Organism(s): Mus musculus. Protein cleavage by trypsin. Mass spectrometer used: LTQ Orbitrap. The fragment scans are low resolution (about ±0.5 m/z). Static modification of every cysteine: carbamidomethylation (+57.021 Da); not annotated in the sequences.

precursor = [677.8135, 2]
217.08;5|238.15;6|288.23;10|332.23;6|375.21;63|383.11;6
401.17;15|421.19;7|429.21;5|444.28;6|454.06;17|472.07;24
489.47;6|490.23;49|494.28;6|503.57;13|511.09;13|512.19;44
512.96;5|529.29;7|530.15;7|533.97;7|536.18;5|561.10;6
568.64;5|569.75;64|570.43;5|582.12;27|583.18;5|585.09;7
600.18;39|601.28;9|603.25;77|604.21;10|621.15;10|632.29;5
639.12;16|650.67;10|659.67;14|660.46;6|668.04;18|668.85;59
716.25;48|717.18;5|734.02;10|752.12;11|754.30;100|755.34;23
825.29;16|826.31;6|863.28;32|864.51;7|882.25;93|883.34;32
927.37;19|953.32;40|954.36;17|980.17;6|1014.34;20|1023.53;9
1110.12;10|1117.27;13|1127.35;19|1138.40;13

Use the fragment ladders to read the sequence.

At charge 2+, a precursor m/z of 677.8135 gives a neutral mass of 1353.612 Da.

For the y series, read from the C-terminus and start from water plus a proton (19.018):
y? 238.15: +219.13 = a gap that this step does not resolve
y? 375.21: +137.06 = H
y? 490.23: +115.02 = D
y? 603.25: +113.02 = L/I
y? 716.25: +113.00 = L/I
y? 863.28: +147.03 = F
y? 1023.53: +160.25 = C(+57.02)
y? 1138.40: +114.87 = D
Gap between the last y ion and the whole peptide (MH+): 216.22 = possibly D + T, or E + S

b series read N-terminus first; origin at a proton (1.007):
b2 217.08: +216.07 = possibly D + T, or E + S
b3 332.23: +115.15 = D
b5 639.12: +306.89 = possibly C(+57.02) + F, or C(+57.02) + M(+15.99)
b6 752.12: +113.00 = L/I
b8 980.17: +228.05 = possibly D + L/I, or E + V, or M + P, or N + N
b9 1117.27: +137.10 = H
Subtracting water and the last b ion from MH+: 219.34 = a gap that this step does not resolve

What the steps support is (216.07 Da)DCFLLDH(219.13 Da); they leave the rest open. Read L as L or I.

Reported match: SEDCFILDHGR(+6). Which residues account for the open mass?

- SE: calculated 216.075, observed 216.07
- GR(+6): calculated 219.143, observed 219.13
The whole peptide comes to 1353.608 Da, against 1353.612 measured.

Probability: 0.99
Marked peaks:
b2	217.08
y2	238.15
b3	332.23
y3	375.21
y4-H2O	472.07
y4	490.23
y8 2+	512.19
y9 2+	569.75
y5	603.25
y5 M+1	604.21
b5-H2O	621.15
b5	639.12
prec-H2O 2+	668.85
y6	716.25
y6 M+1	717.18
b6	752.12
y7	863.28
b8	980.17
y8	1023.53
b9	1117.27
y9	1138.40